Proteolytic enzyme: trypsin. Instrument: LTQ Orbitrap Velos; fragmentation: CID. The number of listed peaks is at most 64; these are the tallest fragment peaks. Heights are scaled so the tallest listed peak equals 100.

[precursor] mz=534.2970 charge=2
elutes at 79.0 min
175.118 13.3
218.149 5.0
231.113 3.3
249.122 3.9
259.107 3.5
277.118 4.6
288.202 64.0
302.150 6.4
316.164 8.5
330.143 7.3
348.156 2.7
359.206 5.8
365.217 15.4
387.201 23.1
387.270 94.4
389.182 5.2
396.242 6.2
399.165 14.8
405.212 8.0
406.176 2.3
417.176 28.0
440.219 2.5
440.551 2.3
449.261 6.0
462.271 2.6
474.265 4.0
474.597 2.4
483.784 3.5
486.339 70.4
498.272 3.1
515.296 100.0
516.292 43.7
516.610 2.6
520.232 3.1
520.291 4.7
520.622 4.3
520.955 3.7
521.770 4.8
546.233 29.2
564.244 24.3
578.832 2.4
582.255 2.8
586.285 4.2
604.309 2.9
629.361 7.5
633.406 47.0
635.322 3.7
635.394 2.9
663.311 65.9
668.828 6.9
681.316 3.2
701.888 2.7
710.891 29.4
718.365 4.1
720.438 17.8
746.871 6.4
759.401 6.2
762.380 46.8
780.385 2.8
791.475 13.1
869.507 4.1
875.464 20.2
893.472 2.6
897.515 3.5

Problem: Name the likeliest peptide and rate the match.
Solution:
- EFASFVVLR, probability 99%

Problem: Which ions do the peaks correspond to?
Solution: 387.270 = y(3) | 486.339 = y(4) | 663.311 = b(6)-H2O | 288.202 = y(2) | 633.406 = y(5) | 762.380 = b(7)-H2O | 417.176 = b(4)-H2O | 564.244 = b(5)-H2O | 875.464 = b(8)-H2O | 720.438 = y(6) | 175.118 = y(1) | 791.475 = y(7) | 405.212 = internal ASFV | 330.143 = b(3)-H2O | 396.242 = y(7)²⁺ | 277.118 = b(2) | 249.122 = a(2) | 259.107 = b(2)-H2O | 681.316 = b(6) | 780.385 = b(7) | 582.255 = b(5) | 348.156 = b(3) | 893.472 = b(8)

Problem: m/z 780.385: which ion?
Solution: That's b(7) at m/z 780.385, in other words the first 7 residues (EFASFVV), charge 1+.

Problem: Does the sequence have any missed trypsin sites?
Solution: Zero.